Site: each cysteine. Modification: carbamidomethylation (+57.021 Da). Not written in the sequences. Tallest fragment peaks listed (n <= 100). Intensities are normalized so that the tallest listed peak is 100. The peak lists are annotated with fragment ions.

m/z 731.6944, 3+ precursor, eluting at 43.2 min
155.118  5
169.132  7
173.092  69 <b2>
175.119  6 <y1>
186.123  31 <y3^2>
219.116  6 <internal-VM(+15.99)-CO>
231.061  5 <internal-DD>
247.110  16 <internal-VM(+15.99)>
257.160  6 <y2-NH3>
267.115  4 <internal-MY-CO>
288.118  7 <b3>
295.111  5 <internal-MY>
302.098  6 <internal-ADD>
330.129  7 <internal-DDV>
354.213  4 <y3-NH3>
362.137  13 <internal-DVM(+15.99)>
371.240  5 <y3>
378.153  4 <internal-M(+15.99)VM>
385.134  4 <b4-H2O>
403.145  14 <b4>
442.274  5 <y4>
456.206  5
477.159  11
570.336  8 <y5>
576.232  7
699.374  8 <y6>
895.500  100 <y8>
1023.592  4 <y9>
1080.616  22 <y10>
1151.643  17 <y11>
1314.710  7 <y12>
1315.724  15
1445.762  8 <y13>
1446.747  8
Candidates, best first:
#1 TADDVM(+15.99)VMYAGKPVEQAPVR, probability 80%
#2 TADDVMVM(+15.99)YAGKPVEQAPVR, probability 20%
Neutral mass: 2192.061 Da

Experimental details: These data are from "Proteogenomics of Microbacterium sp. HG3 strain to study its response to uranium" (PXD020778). The sample under study is from Microbacterium sp. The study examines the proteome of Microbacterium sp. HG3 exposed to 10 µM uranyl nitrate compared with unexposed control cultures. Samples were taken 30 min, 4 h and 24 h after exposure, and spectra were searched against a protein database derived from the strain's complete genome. Conditions of this sample: strain: HG3. Proteolysis: trypsin. The instrument used was Q Exactive HF.